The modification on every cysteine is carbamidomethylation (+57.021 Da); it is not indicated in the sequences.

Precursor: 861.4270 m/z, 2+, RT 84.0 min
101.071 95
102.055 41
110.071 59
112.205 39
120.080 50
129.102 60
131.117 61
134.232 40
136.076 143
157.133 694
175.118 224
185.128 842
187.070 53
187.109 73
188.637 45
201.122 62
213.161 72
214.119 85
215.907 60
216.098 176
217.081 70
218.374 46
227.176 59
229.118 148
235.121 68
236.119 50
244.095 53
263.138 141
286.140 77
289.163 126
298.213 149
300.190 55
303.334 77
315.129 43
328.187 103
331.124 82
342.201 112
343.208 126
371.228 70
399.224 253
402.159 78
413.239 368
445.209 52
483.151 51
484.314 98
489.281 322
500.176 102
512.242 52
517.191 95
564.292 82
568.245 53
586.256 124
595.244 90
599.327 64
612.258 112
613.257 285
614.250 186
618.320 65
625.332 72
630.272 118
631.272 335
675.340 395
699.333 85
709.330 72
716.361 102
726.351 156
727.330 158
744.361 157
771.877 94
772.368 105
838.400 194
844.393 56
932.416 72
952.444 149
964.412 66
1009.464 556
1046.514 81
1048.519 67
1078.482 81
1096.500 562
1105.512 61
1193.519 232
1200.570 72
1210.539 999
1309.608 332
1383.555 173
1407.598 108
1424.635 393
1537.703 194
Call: AILDVNSGNYGESLNR (confident)
Precursor error: +0.8 ppm | Cleavages seen: 13 of 15 | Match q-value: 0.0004 | Precursor neutral mass: 1720.839 Da | Stretches of unproven order: A1-I2, S13-L14
Ions assigned: [(102.06, "immonium E"), (136.08, "immonium Y"), (157.13, "a2"), (175.12, "y1"), (185.13, "b2"), (187.07, "int(GE)"), (201.12, "int(SL)"), (214.12, "int(VN)"), (217.08, "int(ES)"), (227.18, "int(IL)"), (229.12, "int(LD)"), (289.16, "y2"), (298.21, "b3"), (328.19, "int(LDV)"), (342.20, "int(ILD)"), (413.24, "b4"), (489.28, "y4"), (618.32, "y5"), (675.34, "y6"), (838.40, "y7"), (952.44, "y8"), (1009.46, "y9"), (1078.48, "y10-18"), (1096.50, "y10"), (1193.52, "y11-17"), (1210.54, "y11"), (1309.61, "y12"), (1407.60, "y13-17"), (1424.64, "y13"), (1537.70, "y14")]

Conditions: Proteins were digested with trypsin. Fragmentation by HCD.